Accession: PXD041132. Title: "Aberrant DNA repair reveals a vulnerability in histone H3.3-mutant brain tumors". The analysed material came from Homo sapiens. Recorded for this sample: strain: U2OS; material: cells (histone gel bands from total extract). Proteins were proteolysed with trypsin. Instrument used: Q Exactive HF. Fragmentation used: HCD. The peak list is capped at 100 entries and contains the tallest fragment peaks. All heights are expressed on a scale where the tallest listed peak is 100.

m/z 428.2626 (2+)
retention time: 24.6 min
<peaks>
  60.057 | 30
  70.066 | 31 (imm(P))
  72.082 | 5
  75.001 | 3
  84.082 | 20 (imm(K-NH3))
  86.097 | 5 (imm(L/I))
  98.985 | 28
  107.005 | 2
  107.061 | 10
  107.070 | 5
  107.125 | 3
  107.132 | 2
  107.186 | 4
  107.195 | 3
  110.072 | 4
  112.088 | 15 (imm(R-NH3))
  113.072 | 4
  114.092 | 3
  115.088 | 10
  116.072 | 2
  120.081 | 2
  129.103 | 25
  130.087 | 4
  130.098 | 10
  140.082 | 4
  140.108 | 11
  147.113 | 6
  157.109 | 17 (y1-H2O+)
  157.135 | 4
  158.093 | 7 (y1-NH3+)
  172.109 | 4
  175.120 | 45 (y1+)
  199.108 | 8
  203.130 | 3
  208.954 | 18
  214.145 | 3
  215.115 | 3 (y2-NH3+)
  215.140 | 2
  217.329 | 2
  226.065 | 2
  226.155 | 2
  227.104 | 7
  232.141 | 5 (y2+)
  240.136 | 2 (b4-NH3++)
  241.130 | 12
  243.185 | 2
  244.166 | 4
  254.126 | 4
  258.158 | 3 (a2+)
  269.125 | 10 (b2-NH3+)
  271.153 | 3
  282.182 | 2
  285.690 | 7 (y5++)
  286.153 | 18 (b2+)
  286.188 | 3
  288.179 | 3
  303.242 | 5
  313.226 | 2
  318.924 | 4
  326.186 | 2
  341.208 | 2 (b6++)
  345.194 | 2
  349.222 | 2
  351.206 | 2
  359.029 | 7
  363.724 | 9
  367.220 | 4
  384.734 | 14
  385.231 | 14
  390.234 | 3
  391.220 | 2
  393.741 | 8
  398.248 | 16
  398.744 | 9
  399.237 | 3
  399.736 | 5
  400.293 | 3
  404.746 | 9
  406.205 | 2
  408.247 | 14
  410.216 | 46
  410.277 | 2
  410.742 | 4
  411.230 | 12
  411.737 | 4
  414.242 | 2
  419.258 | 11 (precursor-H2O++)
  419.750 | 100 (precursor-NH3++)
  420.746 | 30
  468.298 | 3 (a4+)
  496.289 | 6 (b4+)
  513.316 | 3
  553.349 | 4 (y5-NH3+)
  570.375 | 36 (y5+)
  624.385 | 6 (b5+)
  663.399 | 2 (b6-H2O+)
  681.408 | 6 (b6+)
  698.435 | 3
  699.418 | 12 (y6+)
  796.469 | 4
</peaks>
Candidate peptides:
1. REPLKGR, 95%
Calculated mass: 854.5086 Da | Precursor mass error: +2.3 ppm | Matched intensity: 42% | Cleavages seen: 5 of 6 | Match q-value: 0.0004 | Measured neutral mass: 854.511 Da | Order not shown by the fragments: P3-L4